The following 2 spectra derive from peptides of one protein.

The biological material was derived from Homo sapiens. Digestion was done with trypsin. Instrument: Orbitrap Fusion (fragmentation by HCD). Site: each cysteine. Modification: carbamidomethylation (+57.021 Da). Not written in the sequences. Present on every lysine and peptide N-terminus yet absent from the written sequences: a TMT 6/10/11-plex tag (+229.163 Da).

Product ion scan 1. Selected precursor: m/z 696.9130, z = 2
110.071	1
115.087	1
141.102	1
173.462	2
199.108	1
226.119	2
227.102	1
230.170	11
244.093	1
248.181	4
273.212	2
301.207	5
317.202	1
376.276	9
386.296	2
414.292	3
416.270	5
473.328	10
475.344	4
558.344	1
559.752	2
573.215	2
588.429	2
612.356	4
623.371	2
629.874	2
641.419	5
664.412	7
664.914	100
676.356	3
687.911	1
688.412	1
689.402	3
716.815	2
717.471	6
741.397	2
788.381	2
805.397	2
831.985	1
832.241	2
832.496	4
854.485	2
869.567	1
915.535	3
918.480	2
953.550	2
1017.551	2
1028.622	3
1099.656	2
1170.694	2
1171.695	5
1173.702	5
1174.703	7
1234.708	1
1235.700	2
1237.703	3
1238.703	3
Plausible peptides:
* ALM(ox)DEIVK | almost certain
Interpreted peaks: p-CH4SO++ = 664.914, intact tag = 230.170, y1 = 376.276, y4 = 717.471, b1 = 301.207, y5 = 832.496, b4-CH4SO = 612.356, y2 = 475.344, y6-CH4SO = 915.535, b2 = 414.292, y7-CH4SO = 1028.622, b4 = 676.356, b7-CH4SO = 953.550, b6-CH4SO = 854.485, a2 = 386.296, a1 = 273.212, b5-CH4SO = 741.397, y3 = 588.429, b6 = 918.480, b7 = 1017.551, b5 = 805.397, p-H2O++ 13C = 688.412, p-H2O++ = 687.911

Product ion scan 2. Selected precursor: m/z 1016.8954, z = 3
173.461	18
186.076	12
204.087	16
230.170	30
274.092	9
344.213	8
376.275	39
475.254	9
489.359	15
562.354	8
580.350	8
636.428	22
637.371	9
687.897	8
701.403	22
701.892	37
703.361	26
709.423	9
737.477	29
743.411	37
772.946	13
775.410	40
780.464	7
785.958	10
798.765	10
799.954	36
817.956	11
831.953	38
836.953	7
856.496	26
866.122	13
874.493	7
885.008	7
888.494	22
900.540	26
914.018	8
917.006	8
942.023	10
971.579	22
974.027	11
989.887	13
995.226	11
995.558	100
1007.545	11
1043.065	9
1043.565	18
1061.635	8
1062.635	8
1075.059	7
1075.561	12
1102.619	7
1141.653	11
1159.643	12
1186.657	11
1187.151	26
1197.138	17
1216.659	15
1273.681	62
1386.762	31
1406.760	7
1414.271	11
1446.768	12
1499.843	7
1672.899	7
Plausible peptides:
* NMLDKVNEM(ox)IIGGGMAYTFLK | highly likely
Interpreted peaks: p-CH4SO+++ = 995.558, y10 = 1273.681, b9++ = 775.410, y1 = 376.275, b10++ = 831.953, b8++ = 701.892, y11 = 1386.762, intact tag = 230.170, y4 = 737.477, y5 = 900.540, b4 = 703.361, y3 = 636.428, b11++ = 888.494, y6 = 971.579, y2 = 489.359, y9 = 1216.659, b16++ 13C = 1075.561, y8 = 1159.643, b14++ = 974.027, b7++ = 637.371, b2 = 475.254, b6++ = 580.350, b12++ = 917.006, b1 = 344.213, y12 = 1499.843, b16++ = 1075.059, y7 = 1102.619

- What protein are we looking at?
  Phosphoglycerate kinase 2 (PGK2, P07205).

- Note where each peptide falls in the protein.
  NMLDKVNEMIIGGGMAYTFLK (226-246), ALMDEIVK (354-361).

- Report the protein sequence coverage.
  29/417 residues (7%).